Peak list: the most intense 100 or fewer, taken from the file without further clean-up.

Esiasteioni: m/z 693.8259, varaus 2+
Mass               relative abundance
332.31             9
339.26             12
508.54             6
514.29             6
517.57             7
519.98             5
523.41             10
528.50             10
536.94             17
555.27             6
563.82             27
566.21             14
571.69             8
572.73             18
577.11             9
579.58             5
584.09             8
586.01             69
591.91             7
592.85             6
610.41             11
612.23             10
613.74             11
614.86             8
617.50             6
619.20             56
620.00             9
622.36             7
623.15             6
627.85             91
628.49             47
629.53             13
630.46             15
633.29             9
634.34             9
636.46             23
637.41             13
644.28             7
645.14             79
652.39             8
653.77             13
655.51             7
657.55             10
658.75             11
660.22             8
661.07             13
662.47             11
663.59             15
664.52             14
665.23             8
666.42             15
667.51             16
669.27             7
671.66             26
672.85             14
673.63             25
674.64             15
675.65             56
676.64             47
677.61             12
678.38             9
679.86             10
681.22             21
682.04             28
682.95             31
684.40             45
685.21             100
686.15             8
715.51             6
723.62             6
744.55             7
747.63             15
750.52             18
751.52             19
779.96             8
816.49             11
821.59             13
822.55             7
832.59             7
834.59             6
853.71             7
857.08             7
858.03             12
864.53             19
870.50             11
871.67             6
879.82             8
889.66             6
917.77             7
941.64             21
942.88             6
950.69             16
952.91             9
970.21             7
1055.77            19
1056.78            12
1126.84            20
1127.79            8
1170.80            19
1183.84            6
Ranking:
- HTGAGVLSM(ox)ANAGAN [99%]
Chemical formula: C55H91N19O21S | Source protein: Peptidyl-prolyl cis-trans isomerase (SELMODRAFT_165790, D8QXE2) | Taxon: Selaginella moellendorffii | Peptide ends: one end was not made by the enzyme
Ion assignments:
y4+ 332.31
a4+ 339.26
y6+ 517.57
b6+ 523.41
b7+ 636.46
precursor-H2O++ 685.21
b8+ 723.62
y8+ 751.52
y9+ 864.53
b9+ 870.50
b9+ M+1 871.67
b10+ 941.64
b11+ 1055.77
b11+ M+1 1056.78
b12+ 1126.84
b12+ M+1 1127.79
b13+ 1183.84

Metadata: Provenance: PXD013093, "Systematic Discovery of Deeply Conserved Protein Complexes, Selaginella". The sample material stems from Selaginella moellendorffii. Sample conditions: run type: fraction series; material: green tissue; extract: native protein extract, size exclusion chromatography; fraction: SEC fraction 26. For digestion, trypsin was used. Instrument | Orbitrap Fusion Lumos. MS2 resolution: low (0.5 m/z tolerance).